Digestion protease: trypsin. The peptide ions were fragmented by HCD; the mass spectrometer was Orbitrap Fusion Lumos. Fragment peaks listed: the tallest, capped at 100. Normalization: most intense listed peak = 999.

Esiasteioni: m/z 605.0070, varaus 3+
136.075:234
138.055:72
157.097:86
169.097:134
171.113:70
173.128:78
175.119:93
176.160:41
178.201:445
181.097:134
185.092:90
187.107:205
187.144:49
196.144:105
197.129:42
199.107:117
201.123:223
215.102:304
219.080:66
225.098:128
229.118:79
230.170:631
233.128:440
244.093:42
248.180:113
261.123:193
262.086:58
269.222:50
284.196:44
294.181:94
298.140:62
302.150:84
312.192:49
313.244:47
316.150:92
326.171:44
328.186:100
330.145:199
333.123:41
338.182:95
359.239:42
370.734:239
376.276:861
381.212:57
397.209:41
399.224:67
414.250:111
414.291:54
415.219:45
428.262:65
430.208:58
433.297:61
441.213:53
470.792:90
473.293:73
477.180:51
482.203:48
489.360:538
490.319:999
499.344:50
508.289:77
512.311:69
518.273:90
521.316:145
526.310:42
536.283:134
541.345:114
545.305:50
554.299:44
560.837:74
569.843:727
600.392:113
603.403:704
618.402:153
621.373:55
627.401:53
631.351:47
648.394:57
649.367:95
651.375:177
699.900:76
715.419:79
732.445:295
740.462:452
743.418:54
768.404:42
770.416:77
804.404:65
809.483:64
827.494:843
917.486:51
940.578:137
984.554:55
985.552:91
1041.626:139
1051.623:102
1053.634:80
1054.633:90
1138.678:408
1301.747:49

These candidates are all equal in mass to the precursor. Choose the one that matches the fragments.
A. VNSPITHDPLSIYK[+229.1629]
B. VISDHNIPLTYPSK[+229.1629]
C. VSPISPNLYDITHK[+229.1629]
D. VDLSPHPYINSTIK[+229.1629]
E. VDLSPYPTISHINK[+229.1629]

The peptide is VDLSPYPTISHINK[+229.1629] (E). Match counts for b and y ions: 1 for A, 3 for B, 2 for C, 9 for D and 20 for E.

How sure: high
What each peak is:
| m/z | ion |
|---|---|
| 136.075 | Y immonium |
| 157.097 | internal SP-CO |
| 171.113 | internal PT-CO |
| 173.128 | internal LS-CO |
| 181.097 | internal PT-H2O |
| 185.092 | internal SP |
| 187.107 | a2 |
| 199.107 | internal PT |
| 201.123 | internal LS |
| 215.102 | b2 |
| 225.098 | internal SH |
| 229.118 | internal DL |
| 230.170 | cleaved tag |
| 233.128 | internal PY-CO |
| 261.123 | internal PY |
| 294.181 | internal PTI-H2O |
| 298.140 | internal DLS-H2O |
| 312.192 | internal PTI |
| 316.150 | internal DLS |
| 328.186 | b3 |
| 338.182 | internal ISH |
| 370.734 | y4 2+ |
| 376.276 | y1 |
| 397.209 | b4-H2O |
| 399.224 | internal PTIS |
| 414.250 | y5 2+ |
| 415.219 | b4 |
| 470.792 | y6 2+ |
| 473.293 | y2-NH3 |
| 490.319 | y2 |
| 512.311 | y7-H2O 2+ |
| 521.316 | y7 2+ |
| 536.283 | internal PTISH |
| 560.837 | y8-H2O 2+ |
| 569.843 | y8 2+ |
| 603.403 | y3 |
| 649.367 | internal PTISHI |
| 651.375 | y9 2+ |
| 699.900 | y10 2+ |
| 740.462 | y4 |
| 743.418 | y11 2+ |
| 809.483 | y5-H2O |
| 827.494 | y5 |
| 940.578 | y6 |
| 1041.626 | y7 |
| 1138.678 | y8 |
| 1301.747 | y9 |